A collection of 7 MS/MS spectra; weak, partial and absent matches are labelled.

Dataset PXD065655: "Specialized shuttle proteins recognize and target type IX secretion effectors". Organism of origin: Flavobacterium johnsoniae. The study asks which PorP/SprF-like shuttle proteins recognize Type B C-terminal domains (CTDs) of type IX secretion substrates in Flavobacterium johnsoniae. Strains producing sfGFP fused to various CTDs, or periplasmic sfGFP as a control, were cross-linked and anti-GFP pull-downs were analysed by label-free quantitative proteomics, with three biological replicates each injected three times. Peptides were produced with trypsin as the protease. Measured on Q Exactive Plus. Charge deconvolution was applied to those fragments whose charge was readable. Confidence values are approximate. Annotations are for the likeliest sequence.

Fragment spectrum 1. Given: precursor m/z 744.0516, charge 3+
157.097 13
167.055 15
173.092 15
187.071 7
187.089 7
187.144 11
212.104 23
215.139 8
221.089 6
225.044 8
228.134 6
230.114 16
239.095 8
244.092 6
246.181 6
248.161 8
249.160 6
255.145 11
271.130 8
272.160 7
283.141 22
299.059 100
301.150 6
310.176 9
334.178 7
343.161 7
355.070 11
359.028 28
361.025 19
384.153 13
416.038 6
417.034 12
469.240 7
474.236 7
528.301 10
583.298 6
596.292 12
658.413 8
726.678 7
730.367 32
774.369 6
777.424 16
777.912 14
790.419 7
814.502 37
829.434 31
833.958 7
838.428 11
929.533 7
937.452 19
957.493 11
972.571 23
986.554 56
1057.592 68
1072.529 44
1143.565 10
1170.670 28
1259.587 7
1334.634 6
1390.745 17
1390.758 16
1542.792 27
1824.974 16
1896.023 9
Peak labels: no assignments
Top hit: no confident match

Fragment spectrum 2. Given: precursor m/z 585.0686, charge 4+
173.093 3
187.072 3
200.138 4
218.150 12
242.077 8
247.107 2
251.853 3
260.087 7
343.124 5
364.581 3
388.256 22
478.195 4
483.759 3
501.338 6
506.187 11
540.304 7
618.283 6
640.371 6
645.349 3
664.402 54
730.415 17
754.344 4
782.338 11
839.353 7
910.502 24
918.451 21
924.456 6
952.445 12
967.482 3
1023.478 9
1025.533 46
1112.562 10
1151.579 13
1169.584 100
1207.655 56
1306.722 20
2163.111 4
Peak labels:
- y4+, 388.256
- y10+, 918.451
- b8++, 483.759
- b9++ +L, 540.304
- b10+ +Q, 1207.655
- b11+ +V, 1306.722
- b11-NH3++, 645.349
Top hit: QRPREEVALQVIN[Deamidated]GATGEALGK
Certainty: 80%

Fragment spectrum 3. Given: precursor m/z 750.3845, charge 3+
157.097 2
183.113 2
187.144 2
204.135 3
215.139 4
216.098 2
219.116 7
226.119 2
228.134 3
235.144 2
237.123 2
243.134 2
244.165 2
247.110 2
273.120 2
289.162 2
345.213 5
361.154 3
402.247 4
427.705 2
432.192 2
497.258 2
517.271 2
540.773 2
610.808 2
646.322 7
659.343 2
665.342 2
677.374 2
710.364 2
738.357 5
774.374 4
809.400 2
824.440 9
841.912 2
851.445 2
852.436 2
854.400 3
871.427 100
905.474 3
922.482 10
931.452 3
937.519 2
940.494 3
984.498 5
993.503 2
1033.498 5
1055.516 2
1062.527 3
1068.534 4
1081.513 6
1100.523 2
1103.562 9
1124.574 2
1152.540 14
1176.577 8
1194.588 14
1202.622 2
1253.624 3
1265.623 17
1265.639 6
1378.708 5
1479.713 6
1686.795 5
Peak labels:
- y2+ +NR, 289.162
- y3+ +I, 402.247
- y4+ +D, 517.271
- y5+ +E, 646.322
- y6+ +Q, 774.374
- y7+ +P, 871.427
- y8+ +L, 984.498
- y19++, 1068.534
- b6+, 738.357
- b7+ +I, 851.445
- b8+ +A, 922.482
- b9+ +A, 993.503
- b9++, 497.258
- b10++ +S, 540.773
- b11+ +N, 1194.588
- b12+ +A, 1265.623
- b13+ +L, 1378.708
- y7-NH3+, 854.400
- y7-NH3++, 427.705
- b10-H2O+, 1062.527
- b11-H2O+, 1176.577
- a6+, 710.364
- int(PQ), 226.119
- int(IN), 228.134
- int(ASN), 273.120
Top hit: IPFADH[Carbamidomethyl]IAASNALPQEDINR
Certainty: 30%
Other possibilities: IPFAD[Carbamidomethyl]HIAASNALPQEDINR (30%); [Carbamidomethyl]-IPFADHIAASNALPQEDINR (10%)
Too few site-determining ions to place the modification firmly.

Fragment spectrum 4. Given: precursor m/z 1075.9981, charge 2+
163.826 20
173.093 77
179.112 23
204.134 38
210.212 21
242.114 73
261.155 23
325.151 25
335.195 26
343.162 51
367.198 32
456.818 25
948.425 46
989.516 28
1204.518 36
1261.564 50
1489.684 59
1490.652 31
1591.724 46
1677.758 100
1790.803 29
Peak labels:
- y2+ +GK, 204.134
- y3+ +Y, 367.198
- y10+, 1261.564
- y12+ +DI, 1489.684
- y14+ +ST, 1677.758
- y15+ +L, 1790.803
- b2+ +TA, 173.093
- b3-H2O+, 242.114
- b4-H2O+, 343.162
Top hit: TASTLSTDIENANFD[Carbamidomethyl]FYGK
Certainty: 15%
Other possibilities: TASTLSTDIE[Carbamidomethyl]NANFDFYGK (10%); TASTLSTD[Carbamidomethyl]IENANFDFYGK (10%)
Too few site-determining ions to place the modification firmly.

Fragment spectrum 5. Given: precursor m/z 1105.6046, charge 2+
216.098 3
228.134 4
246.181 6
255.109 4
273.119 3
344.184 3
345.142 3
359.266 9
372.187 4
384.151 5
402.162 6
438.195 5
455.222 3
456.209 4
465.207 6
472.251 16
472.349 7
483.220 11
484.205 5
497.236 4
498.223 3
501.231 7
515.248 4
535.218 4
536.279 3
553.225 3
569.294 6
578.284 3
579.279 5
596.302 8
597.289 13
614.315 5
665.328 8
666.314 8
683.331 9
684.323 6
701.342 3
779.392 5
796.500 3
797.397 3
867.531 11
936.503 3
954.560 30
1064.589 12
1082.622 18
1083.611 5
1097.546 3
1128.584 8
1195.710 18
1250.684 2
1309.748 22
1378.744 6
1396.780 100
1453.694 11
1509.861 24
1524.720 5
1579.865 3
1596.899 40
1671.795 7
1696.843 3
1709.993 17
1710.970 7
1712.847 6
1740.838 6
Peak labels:
- y2+ +VK, 246.181
- y3+ +L, 359.266
- y4+ +L, 472.349
- y7+ +D[Dehydrated]QV, 796.500
- y8+ +A, 867.531
- y9+ +S, 954.560
- y10+ +Q, 1082.622
- y11+ +L, 1195.710
- y12+ +N, 1309.748
- y13+ +S, 1396.780
- y14+ +I, 1509.861
- y15+ +S, 1596.899
- y16+ +L, 1709.993
- b4+, 372.187
- b5+ +E, 501.231
- b6+ +L, 614.315
- b7+ +S, 701.342
- b11+, 1128.584
- y15-NH3+, 1579.865
- b5-H2O+, 483.220
- b5-NH3+, 484.205
- b6-H2O+, 596.302
- b6-NH3+, 597.289
- b7-H2O+, 683.331
- b7-NH3+, 684.323
- b8-NH3+, 797.397
- int(NT), 216.098
- int(NL), 228.134
- int(GNT-H2O), 255.109
- int(GNT), 273.119
- int(TEL), 344.184
- int(NTE), 345.142
- int(QSAD[Dehydrated]), 384.151
- int(GNTE), 402.162
Top hit: VGNTELSISNLQSAD[Dehydrated]QVLLVK
Certainty: 85%

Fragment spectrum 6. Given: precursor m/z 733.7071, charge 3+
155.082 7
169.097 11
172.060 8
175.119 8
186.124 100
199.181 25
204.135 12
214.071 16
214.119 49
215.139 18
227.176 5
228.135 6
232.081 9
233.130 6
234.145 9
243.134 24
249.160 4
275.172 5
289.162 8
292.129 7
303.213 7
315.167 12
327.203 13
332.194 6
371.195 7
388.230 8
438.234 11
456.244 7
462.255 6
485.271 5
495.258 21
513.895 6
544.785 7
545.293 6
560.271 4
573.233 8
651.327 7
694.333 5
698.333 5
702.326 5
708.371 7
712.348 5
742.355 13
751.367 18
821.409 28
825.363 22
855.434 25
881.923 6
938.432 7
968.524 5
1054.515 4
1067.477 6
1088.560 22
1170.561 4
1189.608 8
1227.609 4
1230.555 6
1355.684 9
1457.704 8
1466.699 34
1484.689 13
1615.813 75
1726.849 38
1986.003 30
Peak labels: no assignments
Top hit: unassigned

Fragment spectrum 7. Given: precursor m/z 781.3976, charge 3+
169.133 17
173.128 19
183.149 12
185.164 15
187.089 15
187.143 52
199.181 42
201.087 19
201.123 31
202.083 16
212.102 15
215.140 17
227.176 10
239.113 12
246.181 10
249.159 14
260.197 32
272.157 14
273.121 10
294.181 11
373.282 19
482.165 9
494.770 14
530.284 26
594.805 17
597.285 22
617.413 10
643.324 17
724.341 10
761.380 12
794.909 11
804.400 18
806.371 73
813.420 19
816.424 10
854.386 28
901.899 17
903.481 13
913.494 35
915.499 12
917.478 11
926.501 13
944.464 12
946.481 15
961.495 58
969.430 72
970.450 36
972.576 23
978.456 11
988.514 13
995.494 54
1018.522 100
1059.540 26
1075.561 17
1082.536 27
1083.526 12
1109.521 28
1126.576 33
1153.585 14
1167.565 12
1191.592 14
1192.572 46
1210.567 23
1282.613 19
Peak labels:
- y2+ +FK, 294.181
- y6+, 806.371
- y7+ +Y, 969.430
- y8+ +L, 1082.536
- y10+ +EA, 1282.613
- b2+ +LS, 201.123
- b8+, 804.400
- b9+ +L, 917.478
- b10+ +A, 988.514
- b10++, 494.770
- b11++ +A, 530.284
- b12++ +E, 594.805
- a2+, 173.128
Top hit: LSTTSKGELAAEALYYDAYFK at M+1
Certainty: 90%